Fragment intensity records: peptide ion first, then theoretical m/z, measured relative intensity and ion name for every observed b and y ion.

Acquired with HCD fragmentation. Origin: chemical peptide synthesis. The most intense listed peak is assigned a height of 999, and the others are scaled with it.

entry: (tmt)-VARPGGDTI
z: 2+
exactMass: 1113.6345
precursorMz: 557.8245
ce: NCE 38
productMz: [132.102,233.150,329.239,355.729,384.240,400.276,441.753,492.277,556.377,559.272,715.373,786.410,882.500]
height: [60,100,110,20,30,60,999,90,30,160,20,100,20]
ann: ["y(1)+","y(2)+","b(1)+","b(5)++","b(6)++","b(2)+","b(7)++","b(8)++","b(3)+","y(6)+","y(7)+","y(8)+","b(7)+"]

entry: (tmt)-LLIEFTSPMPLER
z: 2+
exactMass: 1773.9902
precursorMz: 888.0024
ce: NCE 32
productMz: [175.119,304.162,343.254,417.246,456.338,514.298,569.422,645.339,698.465,742.392,829.424,845.533,930.471,946.581,1033.613,1077.540,1130.666,1206.582,1261.706,1319.666,1432.750,1471.843,1600.886]
height: [599,30,999,20,979,190,659,10,679,330,290,310,380,290,320,529,20,749,350,659,699,40,120]
ann: ["y(1)+","y(2)+","b(1)+","y(3)+","b(2)+","y(4)+","b(3)+","y(5)+","b(4)+","y(6)+","y(7)+","b(5)+","y(8)+","b(6)+","b(7)+","y(9)+","b(8)+","y(10)+","b(9)+","y(11)+","y(12)+","b(11)+","b(12)+"]

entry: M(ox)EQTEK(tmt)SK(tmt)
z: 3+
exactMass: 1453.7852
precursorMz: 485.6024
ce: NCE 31
productMz: [277.085,376.276,405.144,410.786,463.308,475.308,525.832,589.861,654.382]
height: [120,180,100,370,290,420,999,829,250]
ann: ["b(2)+","y(1)+","b(3)+","y(3)++","y(2)+","y(4)++","y(5)++","y(6)++","y(7)++"]

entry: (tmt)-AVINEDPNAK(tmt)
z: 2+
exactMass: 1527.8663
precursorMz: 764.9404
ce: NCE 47
productMz: [301.207,376.276,400.276,447.313,513.360,561.356,627.403,658.409,756.445,773.435,871.472]
height: [999,190,549,130,120,50,70,240,30,10,60]
ann: ["b(1)+","y(1)+","b(2)+","y(2)+","b(3)+","y(3)+","b(4)+","y(4)+","b(5)+","y(5)+","b(6)+"]

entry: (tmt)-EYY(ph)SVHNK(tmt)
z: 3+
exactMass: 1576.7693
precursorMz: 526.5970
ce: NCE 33
productMz: [314.192,363.727,376.276,490.319,544.736,601.758,627.378,951.406]
height: [310,30,310,999,170,190,220,30]
ann: ["y(3)++","y(4)++","y(1)+","y(2)+","b(6)++","b(7)++","y(3)+","b(5)+"]

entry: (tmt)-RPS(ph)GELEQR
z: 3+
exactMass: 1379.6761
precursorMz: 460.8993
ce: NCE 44
productMz: [175.119,193.639,242.166,303.178,354.176,386.271,418.697,432.220,545.304,674.347,731.368]
height: [789,320,250,999,50,110,130,460,420,100,130]
ann: ["y(1)+","b(1)++","b(2)++","y(2)+","b(4)++","b(1)+","b(5)++","y(3)+","y(4)+","y(5)+","y(6)+"]

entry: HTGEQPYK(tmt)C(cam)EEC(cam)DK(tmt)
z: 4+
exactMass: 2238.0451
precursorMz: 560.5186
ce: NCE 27
productMz: [239.114,277.122,325.648,326.170,376.276,425.178,491.303,535.228,553.237,562.946,585.809,651.333,665.824,713.857,730.346,780.376,794.867,843.915,1069.449]
height: [60,150,160,190,380,140,549,180,999,390,929,669,210,609,320,310,420,300,70]
ann: ["b(2)+","b(5)++","b(6)++","y(3)++","y(1)+","b(4)+","y(2)+","y(6)++","b(5)+","y(9)+++","b(8)++","y(3)+","b(9)++","y(7)++","b(10)++","y(4)+","b(11)++","y(9)++","y(6)+"]

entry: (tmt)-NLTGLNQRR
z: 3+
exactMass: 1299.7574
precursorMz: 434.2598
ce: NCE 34
productMz: [166.114,175.119,230.143,287.164,331.220,343.706,344.213,372.217,422.741,457.297,459.279,479.283,558.345,563.830,573.322,615.366,728.450,743.427,842.493,844.475,970.552]
height: [30,679,90,70,30,50,539,120,130,549,40,150,180,370,999,859,110,20,40,20,30]
ann: ["y(2)++","y(1)+","y(3)++","y(4)++","y(2)+","y(5)++","b(1)+","y(6)++","y(7)++","b(2)+","y(3)+","y(8)++","b(3)+","b(8)++","y(4)+","b(4)+","b(5)+","y(6)+","b(6)+","y(7)+","b(7)+"]

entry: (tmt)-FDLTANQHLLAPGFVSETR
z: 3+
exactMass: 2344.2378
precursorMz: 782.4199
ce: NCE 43
productMz: [175.119,276.167,377.239,446.730,492.266,578.801,591.310,605.350,635.343,706.397,738.378,777.434,795.400,891.477,892.452,963.489,1019.536,1076.573,1156.595,1189.658,1326.716]
height: [280,500,140,30,759,280,60,460,70,679,30,619,70,799,999,360,799,549,30,260,60]
ann: ["y(1)+","y(2)+","b(1)+","y(8)++","b(2)+","b(8)++","y(5)+","b(3)+","b(9)++","b(4)+","y(6)+","b(5)+","y(7)+","b(6)+","y(8)+","y(9)+","b(7)+","y(10)+","b(8)+","y(11)+","y(12)+"]

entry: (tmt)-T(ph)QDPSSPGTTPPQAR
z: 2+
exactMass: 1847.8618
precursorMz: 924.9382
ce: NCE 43
productMz: [175.119,246.156,411.184,471.267,568.320,654.270,669.368,770.416,924.490,1011.522,1098.554,1195.607,1310.634]
height: [300,60,90,100,709,150,100,30,290,70,60,999,30]
ann: ["y(1)+","y(2)+","b(1)+","y(4)+","y(5)+","b(3)+","y(6)+","y(7)+","y(9)+","y(10)+","y(11)+","y(12)+","y(13)+"]

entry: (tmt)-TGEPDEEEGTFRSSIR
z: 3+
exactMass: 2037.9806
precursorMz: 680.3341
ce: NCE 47
productMz: [175.119,288.203,309.688,331.218,375.235,383.222,388.239,462.267,517.282,526.778,591.299,614.335,655.820,713.334,729.362,761.860,858.404,923.506,987.447]
height: [769,80,10,210,90,30,300,390,999,60,50,30,80,20,529,40,120,10,40]
ann: ["y(1)+","y(2)+","y(5)++","b(1)+","y(3)+","y(6)++","b(2)+","y(4)+","b(3)+","y(9)++","y(10)++","b(4)+","y(11)++","y(12)++","b(5)+","y(13)++","b(6)+","y(8)+","b(7)+"]